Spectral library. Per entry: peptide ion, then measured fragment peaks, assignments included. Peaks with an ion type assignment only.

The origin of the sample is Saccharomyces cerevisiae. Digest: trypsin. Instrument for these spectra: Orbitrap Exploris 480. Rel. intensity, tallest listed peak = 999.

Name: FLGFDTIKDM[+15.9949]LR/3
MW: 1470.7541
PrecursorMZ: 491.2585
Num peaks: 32
120.081 999 imm. F
175.119 55 y(1)
177.101 126 int. GF-CO
205.098 73 int. GF
233.165 345 a(2)
261.159 42 b(2)
263.104 38 int. FD
320.124 50 int. GFD
371.240 36 y(3)-CH4SO
421.173 83 int. GFDT
435.240 57 y(3)
446.751 35 y(7)++
472.264 38 y(8)-CH4SO++
486.270 39 y(4)-CH4SO
495.260 30 y(8)-H2O++
504.265 79 y(8)++
545.799 28 y(9)-CH4SO++
550.266 107 y(4)
574.309 262 y(10)-CH4SO++
577.800 27 y(9)++
597.309 40 y(10)-H2O++
606.309 343 y(10)++
614.364 205 y(5)-CH4SO
630.852 38 y(11)-CH4SO++
653.851 27 y(11)-H2O++
662.855 62 y(11)++
678.357 175 y(5)
727.448 66 y(6)-CH4SO
791.445 70 y(6)
892.494 48 y(7)
943.527 61 y(8)-CH4SO
1007.515 52 y(8)
Certainty: 0.99

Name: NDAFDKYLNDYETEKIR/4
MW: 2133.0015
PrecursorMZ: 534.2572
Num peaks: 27
102.055 355 imm. E
120.081 847 imm. F
136.076 999 imm. Y
175.119 298 y(1)
202.083 160 a(2)
230.077 351 b(2)
244.128 100 int. DK
288.204 170 y(2)
301.113 82 b(3)
379.214 87 y(6)-H2O++
416.299 100 y(3)
469.749 204 y(7)++
527.261 129 y(8)++
545.341 120 y(4)
575.774 127 y(9)-NH3++
584.282 295 y(9)++
611.978 88 y(14)+++
635.653 90 y(15)+++
640.832 179 y(10)++
646.391 511 y(5)
722.358 238 y(11)++
757.417 125 y(6)-H2O
775.434 351 y(6)
786.402 123 y(12)++
938.490 168 y(7)
971.436 85 b(16)-H2O++
1167.571 96 y(9)
Certainty: 0.99